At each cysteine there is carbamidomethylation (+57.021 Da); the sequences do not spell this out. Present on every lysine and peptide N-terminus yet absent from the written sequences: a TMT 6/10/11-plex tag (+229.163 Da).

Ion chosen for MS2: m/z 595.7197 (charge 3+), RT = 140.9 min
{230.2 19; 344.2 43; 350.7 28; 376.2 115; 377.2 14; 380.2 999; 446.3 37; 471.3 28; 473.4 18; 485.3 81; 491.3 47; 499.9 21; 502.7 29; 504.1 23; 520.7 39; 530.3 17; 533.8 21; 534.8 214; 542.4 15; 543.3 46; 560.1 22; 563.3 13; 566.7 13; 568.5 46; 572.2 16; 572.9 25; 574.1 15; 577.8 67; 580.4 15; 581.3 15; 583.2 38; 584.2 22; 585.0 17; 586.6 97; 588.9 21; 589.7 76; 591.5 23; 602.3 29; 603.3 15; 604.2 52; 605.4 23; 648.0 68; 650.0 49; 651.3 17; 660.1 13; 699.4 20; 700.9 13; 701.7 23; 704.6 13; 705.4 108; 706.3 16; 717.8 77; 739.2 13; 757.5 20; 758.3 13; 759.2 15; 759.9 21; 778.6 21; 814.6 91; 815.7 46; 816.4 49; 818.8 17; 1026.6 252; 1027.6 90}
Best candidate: GKDPLVLLDK - almost certain, 99%
Calculated monoisotopic mass: 1784.1380 Da
Precursor mass error: -0.4 ppm
Bonds covered: 6 of 9
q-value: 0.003
Source protein: Reticulon-3 (Rtn3, Q9ES97)
Position in protein: 118-127
Taxon: Mus musculus
Observed mass: 1784.137 Da
Order not shown by the fragments: G1-D3, P4-L5
Peak labels:
380.2,b3²⁺
1026.6,y7
534.8,b6²⁺
376.2,y1
705.4,b9²⁺
1027.6,y7 iso1
485.3,b5²⁺
648.0,b8²⁺
604.2,y3
816.4,y5
491.3,y2
605.4,y3 iso1
591.5,b7²⁺
377.2,y1 iso1

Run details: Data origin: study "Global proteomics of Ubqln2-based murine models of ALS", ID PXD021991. The study covers Homo sapiens and Mus musculus. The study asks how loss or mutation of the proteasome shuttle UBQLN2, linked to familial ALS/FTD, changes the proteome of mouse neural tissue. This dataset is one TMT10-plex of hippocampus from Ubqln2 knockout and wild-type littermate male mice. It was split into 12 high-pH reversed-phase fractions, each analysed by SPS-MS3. Sample details: material: hippocampus; tmt channels: Ubqln2 knockout and wild type littermates mixed; method: TMT10-plex SPS-MS3, Orbitrap Fusion; fraction: 3. The enzyme used for digestion was trypsin. The spectra were recorded with CID fragmentation. The fragment scans are low resolution (about ±0.5 m/z).